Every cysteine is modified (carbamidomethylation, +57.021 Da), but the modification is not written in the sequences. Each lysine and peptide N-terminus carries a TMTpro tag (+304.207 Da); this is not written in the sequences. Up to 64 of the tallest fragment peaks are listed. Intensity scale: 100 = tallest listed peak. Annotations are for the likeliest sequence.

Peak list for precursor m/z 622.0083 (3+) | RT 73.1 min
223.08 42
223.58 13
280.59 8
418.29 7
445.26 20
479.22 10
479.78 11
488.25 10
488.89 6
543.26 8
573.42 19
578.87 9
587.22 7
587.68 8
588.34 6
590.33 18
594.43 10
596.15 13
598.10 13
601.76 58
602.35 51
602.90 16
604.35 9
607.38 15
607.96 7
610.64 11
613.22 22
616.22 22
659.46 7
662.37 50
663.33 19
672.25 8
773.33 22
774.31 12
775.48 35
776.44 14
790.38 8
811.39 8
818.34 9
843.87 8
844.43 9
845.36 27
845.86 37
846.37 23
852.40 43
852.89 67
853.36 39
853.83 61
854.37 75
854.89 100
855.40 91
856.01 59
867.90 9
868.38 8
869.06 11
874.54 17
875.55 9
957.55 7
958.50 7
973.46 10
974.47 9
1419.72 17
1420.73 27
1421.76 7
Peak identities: 223.08 (y4 2+); 280.59 (y5 2+); 418.29 (b1); 445.26 (y4 or y8 2+); 543.26 (y5-NH3); 601.76 (y11 2+); 616.22 (parent-H2O 3+); 659.46 (y12 2+); 662.37 (b3); 663.33 (b3 isotope); 672.25 (y6-NH3); 773.33 (y7-NH3); 774.31 (y7-NH3 isotope); 775.48 (b4); 776.44 (b4 isotope); 790.38 (y7); 845.86 (b13 2+); 874.54 (b5); 875.55 (b5 isotope); 957.55 (b6-H2O); 973.46 (y9-NH3); 1419.72 (b10)
Best hit: IEDIVTVTEDGGRR (almost certain)
Modifications: only the fixed ones | Calculated mass: 1863.0022 Da | Precursor error: +0.4 ppm | Share of listed intensity explained: 31% | Bond coverage: 9 of 13 | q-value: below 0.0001 | From protein: Putative dipeptidase (KY5_6303, A0A291QHY0) | Position in protein: 357-370 | Order taken from the database: T6-V7, T8-E9, G11-R13

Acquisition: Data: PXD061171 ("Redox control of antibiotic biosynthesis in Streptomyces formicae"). Biological source: Streptomyces formicae. Experimental condition: material: whole-cell biomass; medium: SFM agar; time: 5 days growth. Peptides were generated by digestion with trypsin. Measured on Orbitrap Eclipse (CID). Low-resolution MS/MS; allow 0.5 m/z on fragment masses.